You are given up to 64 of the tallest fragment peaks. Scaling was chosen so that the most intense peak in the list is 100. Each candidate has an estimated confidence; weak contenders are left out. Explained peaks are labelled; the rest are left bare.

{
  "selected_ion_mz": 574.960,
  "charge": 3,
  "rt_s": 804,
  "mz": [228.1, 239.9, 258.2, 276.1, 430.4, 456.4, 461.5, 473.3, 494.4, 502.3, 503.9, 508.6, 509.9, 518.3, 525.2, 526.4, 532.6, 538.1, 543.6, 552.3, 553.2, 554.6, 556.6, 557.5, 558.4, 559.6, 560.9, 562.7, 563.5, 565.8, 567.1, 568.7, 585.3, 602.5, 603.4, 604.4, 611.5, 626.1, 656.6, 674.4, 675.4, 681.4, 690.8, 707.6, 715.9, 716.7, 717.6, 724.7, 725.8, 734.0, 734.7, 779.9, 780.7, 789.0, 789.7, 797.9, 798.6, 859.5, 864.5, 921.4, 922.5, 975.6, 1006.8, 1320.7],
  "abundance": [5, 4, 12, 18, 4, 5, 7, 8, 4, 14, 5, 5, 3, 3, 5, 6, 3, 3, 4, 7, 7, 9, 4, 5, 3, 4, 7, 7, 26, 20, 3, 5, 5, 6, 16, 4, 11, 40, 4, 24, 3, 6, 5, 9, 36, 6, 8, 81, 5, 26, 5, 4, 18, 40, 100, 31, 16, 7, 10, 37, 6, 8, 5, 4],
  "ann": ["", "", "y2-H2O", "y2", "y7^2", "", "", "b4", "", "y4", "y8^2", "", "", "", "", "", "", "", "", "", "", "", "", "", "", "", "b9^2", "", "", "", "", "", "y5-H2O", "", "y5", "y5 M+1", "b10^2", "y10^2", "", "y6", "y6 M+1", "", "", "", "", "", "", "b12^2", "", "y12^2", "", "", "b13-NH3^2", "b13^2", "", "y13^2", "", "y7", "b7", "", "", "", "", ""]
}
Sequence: KQSEPFFK[Carbamidomethyl]ATPEEK (0.90)
Modified residues: carbamidomethylation on K8; Molecular formula: C78H119N19O25; Calculated mass: 1721.8625 Da; Explained intensity: 47%; Bonds covered: 10 of 13; Protein's organism: Homo sapiens

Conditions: Source species: Homo sapiens. The sample: strain: HEK293T; material: Flag-immunopurified G6PD from cells; genotype: G6PD site-specific acetyl-lysine K408; extract: in-gel trypsin digest of G6PD band. Proteins were cut into peptides with trypsin. The instrument in this experiment was LTQ Orbitrap; ions were fragmented by CID. Expect fragment mass errors of up to 0.5 m/z.